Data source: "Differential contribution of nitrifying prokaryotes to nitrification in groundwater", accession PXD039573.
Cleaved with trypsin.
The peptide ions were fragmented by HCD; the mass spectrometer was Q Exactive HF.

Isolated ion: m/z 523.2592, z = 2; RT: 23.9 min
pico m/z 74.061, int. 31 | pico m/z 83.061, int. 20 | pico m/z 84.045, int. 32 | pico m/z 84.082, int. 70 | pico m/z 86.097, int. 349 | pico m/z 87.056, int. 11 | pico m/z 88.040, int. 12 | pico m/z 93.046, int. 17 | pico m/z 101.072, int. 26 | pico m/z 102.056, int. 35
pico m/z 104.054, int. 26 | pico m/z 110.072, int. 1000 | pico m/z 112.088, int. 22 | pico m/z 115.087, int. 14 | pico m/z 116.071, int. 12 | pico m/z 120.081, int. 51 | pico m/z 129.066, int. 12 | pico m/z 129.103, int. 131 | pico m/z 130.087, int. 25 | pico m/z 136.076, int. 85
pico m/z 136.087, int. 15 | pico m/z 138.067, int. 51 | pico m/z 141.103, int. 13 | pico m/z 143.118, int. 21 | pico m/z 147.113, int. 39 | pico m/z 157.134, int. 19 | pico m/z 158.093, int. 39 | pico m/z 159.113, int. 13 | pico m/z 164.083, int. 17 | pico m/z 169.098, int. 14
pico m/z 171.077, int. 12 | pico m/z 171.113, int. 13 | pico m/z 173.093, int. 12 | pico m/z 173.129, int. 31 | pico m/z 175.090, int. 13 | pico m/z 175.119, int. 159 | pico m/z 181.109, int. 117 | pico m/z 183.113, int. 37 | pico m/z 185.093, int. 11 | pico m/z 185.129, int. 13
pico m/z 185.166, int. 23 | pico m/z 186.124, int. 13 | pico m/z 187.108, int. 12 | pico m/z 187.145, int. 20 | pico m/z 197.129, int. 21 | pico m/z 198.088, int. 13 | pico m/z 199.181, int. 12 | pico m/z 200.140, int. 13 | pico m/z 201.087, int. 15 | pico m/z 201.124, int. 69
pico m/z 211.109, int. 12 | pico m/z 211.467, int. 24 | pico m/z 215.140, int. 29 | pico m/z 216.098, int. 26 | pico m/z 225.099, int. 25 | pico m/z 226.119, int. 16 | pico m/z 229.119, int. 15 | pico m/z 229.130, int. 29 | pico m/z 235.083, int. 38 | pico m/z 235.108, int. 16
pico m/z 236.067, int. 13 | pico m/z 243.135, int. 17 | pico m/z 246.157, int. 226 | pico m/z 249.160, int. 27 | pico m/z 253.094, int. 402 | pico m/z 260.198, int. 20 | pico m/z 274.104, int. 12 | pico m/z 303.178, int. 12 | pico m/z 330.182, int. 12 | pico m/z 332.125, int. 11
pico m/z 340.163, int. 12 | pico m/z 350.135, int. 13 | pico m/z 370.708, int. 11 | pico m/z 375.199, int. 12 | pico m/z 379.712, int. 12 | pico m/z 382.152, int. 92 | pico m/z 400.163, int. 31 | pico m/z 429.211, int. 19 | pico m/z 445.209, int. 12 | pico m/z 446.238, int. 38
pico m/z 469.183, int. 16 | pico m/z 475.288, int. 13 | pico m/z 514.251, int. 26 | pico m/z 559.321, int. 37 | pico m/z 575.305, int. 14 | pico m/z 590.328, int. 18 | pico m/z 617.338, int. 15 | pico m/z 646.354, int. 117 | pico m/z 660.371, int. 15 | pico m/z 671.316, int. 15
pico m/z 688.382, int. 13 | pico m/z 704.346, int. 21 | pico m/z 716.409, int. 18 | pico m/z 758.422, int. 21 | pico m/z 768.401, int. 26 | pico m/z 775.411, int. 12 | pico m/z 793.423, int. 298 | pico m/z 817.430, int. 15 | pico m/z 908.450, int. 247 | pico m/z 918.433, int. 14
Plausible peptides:
- HDFSLAEAR (confidence 99%)
Mods: none | Molecular formula: C45H68N14O15 | Monoisotopic mass: 1044.4989 Da | Precursor error: +4.8 ppm | Cleavages seen: 8 of 8
Marked peaks:
84.045 → imm. E-H2O
86.097 → imm. L/I
88.040 → imm. D
102.056 → imm. E
110.072 → imm. H
112.088 → imm. R-NH3
120.081 → imm. F
157.134 → LA-CO internal
158.093 → y1-NH3
173.093 → AE-CO internal
173.129 → SL-CO internal
175.119 → y1
183.113 → SL-H2O internal
185.129 → LA internal
201.087 → AE internal
201.124 → SL internal
225.099 → a2
229.130 → y2-NH3
235.083 → b2-H2O
235.108 → FS internal
246.157 → y2
253.094 → b2
332.125 → DFS-H2O internal
350.135 → DFS internal
375.199 → y3
382.152 → b3-H2O
400.163 → b3
429.211 → y4-NH3
446.238 → y4
469.183 → b4-H2O
514.251 → parent-H2O++
559.321 → y5
646.354 → y6
671.316 → b6
775.411 → y7-H2O
793.423 → y7
908.450 → y8